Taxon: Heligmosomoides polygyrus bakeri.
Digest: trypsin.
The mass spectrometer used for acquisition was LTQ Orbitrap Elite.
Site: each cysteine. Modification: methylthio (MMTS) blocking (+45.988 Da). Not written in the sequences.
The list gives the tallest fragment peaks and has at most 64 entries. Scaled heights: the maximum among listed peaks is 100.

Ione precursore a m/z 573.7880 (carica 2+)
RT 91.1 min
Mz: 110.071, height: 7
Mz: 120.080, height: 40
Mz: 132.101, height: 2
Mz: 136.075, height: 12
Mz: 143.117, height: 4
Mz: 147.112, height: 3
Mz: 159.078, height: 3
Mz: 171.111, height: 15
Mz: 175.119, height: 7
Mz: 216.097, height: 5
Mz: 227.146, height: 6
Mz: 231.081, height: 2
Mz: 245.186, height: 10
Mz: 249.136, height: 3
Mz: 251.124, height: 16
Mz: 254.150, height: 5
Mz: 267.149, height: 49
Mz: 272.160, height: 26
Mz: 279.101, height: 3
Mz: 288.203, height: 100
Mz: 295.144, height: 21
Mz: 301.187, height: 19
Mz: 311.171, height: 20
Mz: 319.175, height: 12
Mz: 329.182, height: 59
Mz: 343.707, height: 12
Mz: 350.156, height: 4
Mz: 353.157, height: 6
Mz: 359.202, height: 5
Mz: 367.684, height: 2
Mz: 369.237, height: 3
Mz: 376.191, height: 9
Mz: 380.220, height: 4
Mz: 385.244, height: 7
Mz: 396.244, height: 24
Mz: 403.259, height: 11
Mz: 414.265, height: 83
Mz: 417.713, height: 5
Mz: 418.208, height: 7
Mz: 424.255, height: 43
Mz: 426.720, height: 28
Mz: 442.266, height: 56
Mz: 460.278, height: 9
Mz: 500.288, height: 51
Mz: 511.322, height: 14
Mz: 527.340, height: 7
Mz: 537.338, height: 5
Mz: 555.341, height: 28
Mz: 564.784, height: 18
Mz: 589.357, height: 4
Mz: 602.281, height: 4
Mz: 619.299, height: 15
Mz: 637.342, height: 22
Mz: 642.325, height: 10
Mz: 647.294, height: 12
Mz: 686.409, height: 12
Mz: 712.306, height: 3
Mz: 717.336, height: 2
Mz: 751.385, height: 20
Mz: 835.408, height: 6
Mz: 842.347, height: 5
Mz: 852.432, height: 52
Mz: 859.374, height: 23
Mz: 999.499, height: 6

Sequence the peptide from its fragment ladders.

Precursor m/z = 573.7880, charge = 2+, neutral mass = 1145.561 Da.

y ladder from the C-terminus, baseline water + proton = 19.018:
y1 175.119: +156.101 = R
y2 288.203: +113.084 = L/I
y4 500.288: +212.085 = possibly D + P
y5 637.342: +137.054 = H
y6 751.385: +114.043 = N
y7 852.432: +101.047 = T
y8 999.499: +147.067 = F
How far from the last y ion to MH+? 147.07 = F

Take a proton (1.007) as the start and read the b series from the N-terminus:
b2 295.144: +294.137 = a mass that would fit F + F
b? 647.294: +352.150 = a gap (residues unknown)
b? 859.374: +212.080 = possibly D + P
From the last b ion to the whole peptide (MH+ - H2O): 269.18 = possibly L/I + R

So far the sequence reads FFTNH[212.080 Da]LR, with masses in place of the unread parts. Read L as L or I.

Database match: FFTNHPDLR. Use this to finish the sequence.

212.080 = PD (calculated 212.080)
Peptide mass: 1145.562 Da (calculated).

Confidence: very strong, 99%
Peak assignments: y1 at 175.12; y2 at 288.20; y4 at 500.29; y5 at 637.34; y5 2+ at 319.18; y6 at 751.39; y7 at 852.43; y7 2+ at 426.72; y8 at 999.50; b2 at 295.14; b5 at 647.29; b7 at 859.37; y6-NH3 2+ at 367.68; y7-NH3 at 835.41; y7-H2O 2+ at 417.71; y7-NH3 2+ at 418.21; b7-NH3 at 842.35; a2 at 267.15; a5 at 619.30; p-H2O 2+ at 564.78; int TN at 216.10; int TNH at 353.16; imm H at 110.07; imm F at 120.08